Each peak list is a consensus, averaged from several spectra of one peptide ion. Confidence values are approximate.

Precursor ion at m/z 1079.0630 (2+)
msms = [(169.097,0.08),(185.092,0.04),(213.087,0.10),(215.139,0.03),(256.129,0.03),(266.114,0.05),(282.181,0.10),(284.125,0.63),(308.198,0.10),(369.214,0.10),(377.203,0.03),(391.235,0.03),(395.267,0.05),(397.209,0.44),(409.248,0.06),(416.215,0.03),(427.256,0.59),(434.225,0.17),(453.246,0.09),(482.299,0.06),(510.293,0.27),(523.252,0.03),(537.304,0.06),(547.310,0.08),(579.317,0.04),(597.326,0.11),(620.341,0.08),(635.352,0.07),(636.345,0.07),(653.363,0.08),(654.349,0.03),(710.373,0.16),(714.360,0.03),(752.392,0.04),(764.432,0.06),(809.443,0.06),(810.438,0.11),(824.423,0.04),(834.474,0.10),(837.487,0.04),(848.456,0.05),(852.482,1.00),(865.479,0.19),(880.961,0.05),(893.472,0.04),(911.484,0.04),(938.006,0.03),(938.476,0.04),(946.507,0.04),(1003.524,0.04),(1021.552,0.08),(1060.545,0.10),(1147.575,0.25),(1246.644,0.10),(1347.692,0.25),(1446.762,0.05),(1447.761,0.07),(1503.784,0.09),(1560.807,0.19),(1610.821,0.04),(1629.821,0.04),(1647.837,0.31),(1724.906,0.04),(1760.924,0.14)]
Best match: DPALLSGGVTVSGGHVYIGTEK - very strong, 99%
Calculated monoisotopic mass: 2156.1113 Da; Share of listed intensity explained: 62%; Bonds covered: 19 of 21; Residues whose order the peaks leave open: T20-K22
Fragment ions:
m/z 377.203: y3
m/z 434.225: y4
m/z 547.310: y5
m/z 710.373: y6
m/z 809.443: y7
m/z 946.507: y8
m/z 1003.524: y9
m/z 1060.545: y10
m/z 1147.575: y11
m/z 1246.644: y12
m/z 1347.692: y13
m/z 1446.762: y14
m/z 1503.784: y15
m/z 752.392: y15²⁺
m/z 1560.807: y16
m/z 1647.837: y17
m/z 824.423: y17²⁺
m/z 1760.924: y18
m/z 880.961: y18²⁺
m/z 1021.552: y21²⁺
m/z 213.087: b2
m/z 284.125: b3
m/z 397.209: b4
m/z 510.293: b5
m/z 597.326: b6
m/z 654.349: b7
m/z 810.438: b9
m/z 911.484: b10
m/z 1447.761: b16
m/z 1610.821: b17
m/z 416.215: y4-H2O
m/z 1629.821: y17-H2O
m/z 266.114: b3-H2O
m/z 579.317: b6-H2O
m/z 893.472: b10-H2O
m/z 185.092: a2
m/z 256.129: a3
m/z 369.214: a4
m/z 482.299: a5
m/z 169.097: internal-PA
m/z 282.181: internal-PAL
m/z 395.267: internal-PALL

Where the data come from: Sample species: Escherichia coli. Ion dissociation was performed by HCD.